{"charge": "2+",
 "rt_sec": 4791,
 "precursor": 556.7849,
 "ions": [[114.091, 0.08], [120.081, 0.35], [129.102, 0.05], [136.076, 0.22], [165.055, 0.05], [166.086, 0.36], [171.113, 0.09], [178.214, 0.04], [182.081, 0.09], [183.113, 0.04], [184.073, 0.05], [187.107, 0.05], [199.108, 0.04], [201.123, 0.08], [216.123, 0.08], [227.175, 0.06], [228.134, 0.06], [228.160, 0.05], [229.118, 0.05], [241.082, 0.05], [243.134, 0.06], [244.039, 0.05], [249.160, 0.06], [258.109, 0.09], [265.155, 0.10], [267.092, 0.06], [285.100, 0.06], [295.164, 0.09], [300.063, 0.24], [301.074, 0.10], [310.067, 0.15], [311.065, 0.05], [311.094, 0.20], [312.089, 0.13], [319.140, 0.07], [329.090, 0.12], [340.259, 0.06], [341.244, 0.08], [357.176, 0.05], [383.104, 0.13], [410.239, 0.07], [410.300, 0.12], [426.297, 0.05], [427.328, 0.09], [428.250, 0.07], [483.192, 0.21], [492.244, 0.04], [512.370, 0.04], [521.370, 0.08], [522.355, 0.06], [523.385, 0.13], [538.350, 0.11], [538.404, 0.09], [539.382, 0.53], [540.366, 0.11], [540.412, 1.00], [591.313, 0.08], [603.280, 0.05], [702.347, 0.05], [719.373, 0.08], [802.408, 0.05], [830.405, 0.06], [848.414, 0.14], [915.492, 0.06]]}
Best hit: VQSLYQEVF
Confidence: confident
Calculated mass: 1111.5550 Da | Bonds covered: 6 of 8 | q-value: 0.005 | Source protein: Endoplasmic reticulum membrane sensor NFE2L1 (NFE2L1, Q14494) | Protein positions: 714-722 | Organism: Homo sapiens | Precursor neutral mass: 1111.555 Da | Order taken from the database: V1-Q2, S3-L4
Peak annotations: 120.08: immonium F | 136.08: immonium Y | 166.09: y1 | 228.13: b2 | 265.16: y2 | 357.18: QEV internal | 410.24: b4-H2O | 428.25: b4 | 492.24: QSLY internal | 591.31: b5 | 702.35: b6-NH3 | 719.37: b6 | 830.41: b7-H2O | 848.41: b7

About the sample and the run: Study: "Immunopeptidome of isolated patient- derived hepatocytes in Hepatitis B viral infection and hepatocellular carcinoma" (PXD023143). Source species: Homo sapiens. Conditions of this sample: extract: HLA-I bound peptides (immunoprecipitation). The peptides were not produced by a protease digestion step. Instrument: Orbitrap Fusion Lumos (fragmentation by HCD).